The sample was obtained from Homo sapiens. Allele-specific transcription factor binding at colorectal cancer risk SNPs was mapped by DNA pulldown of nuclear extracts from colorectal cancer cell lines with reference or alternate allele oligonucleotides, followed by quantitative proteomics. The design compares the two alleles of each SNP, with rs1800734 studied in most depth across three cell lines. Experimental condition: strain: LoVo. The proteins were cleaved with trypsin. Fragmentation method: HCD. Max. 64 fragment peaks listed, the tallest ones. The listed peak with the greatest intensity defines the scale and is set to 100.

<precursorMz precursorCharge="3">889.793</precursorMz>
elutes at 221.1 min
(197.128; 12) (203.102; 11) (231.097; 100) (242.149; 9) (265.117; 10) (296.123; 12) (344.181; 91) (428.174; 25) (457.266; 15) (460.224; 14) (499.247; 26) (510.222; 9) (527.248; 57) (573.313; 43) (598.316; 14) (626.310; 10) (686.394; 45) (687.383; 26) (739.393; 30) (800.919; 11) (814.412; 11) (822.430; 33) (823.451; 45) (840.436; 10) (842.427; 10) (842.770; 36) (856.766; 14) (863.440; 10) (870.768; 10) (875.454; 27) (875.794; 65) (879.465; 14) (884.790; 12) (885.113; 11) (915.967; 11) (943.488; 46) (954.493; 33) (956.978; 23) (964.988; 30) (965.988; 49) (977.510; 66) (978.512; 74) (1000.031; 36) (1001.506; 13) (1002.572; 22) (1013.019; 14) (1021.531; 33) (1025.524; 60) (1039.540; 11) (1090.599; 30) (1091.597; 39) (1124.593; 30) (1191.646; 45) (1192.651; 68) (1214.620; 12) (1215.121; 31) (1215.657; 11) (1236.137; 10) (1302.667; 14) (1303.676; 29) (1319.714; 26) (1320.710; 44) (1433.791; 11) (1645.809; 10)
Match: (carb)-VPSENVLGEVGSGFKVAMHILNNGR (85%) or VPSENVLGEVGSGFK(carb)VAMHILNNGR (5%)
Same sequence; the site is what is uncertain.
PTMs: carbamylation on the N-terminus | Molecular formula: C115H187N35O36S | Bond coverage: 11 of 24 | Species: Homo sapiens | Measured neutral mass: 2666.357 Da | Order not shown by the fragments: V1-P2, S3-V6, G8-V10, G11-K15, N22-R25
Annotated peaks for the first candidate:
(197.128; 12) [unknown] (203.102; 11) [unknown] (231.097; 100) [unknown] (242.149; 9) [unknown] (265.117; 10) [unknown] (296.123; 12) [unknown] (344.181; 91) [unknown] (428.174; 25) [internal PSEN] (457.266; 15) [unknown] (460.224; 14) [y4] (499.247; 26) [unknown] (510.222; 9) [unknown] (527.248; 57) [internal PSENV] (573.313; 43) [y5] (598.316; 14) [unknown] (626.310; 10) [unknown] (686.394; 45) [y6] (687.383; 26) [unknown] (739.393; 30) [unknown] (800.919; 11) [y15^2] (814.412; 11) [unknown] (822.430; 33) [unknown] (823.451; 45) [y7] (840.436; 10) [unknown] (842.427; 10) [unknown] (842.770; 36) [unknown] (856.766; 14) [unknown] (863.440; 10) [unknown] (870.768; 10) [unknown] (875.454; 27) [unknown] (875.794; 65) [unknown] (879.465; 14) [unknown] (884.790; 12) [unknown] (885.113; 11) [unknown] (915.967; 11) [unknown] (943.488; 46) [y18^2] (954.493; 33) [y8] (956.978; 23) [unknown] (964.988; 30) [unknown] (965.988; 49) [unknown] (977.510; 66) [unknown] (978.512; 74) [unknown] (1000.031; 36) [y19^2] (1001.506; 13) [unknown] (1002.572; 22) [unknown] (1013.019; 14) [unknown] (1021.531; 33) [unknown] (1025.524; 60) [y9] (1039.540; 11) [unknown] (1090.599; 30) [unknown] (1091.597; 39) [unknown] (1124.593; 30) [y10] (1191.646; 45) [unknown] (1192.651; 68) [unknown] (1214.620; 12) [y23^2] (1215.121; 31) [y23^2 isotope] (1215.657; 11) [unknown] (1236.137; 10) [unknown] (1302.667; 14) [unknown] (1303.676; 29) [unknown] (1319.714; 26) [unknown] (1320.710; 44) [unknown] (1433.791; 11) [unknown] (1645.809; 10) [unknown]
Apparently also in the isolation window: TELLQTLSSDVSELLK (2+, m/z 888.49): b2 231.097, b3 344.181, b4 457.266, y9 977.510, y10 1090.599, y11 1191.646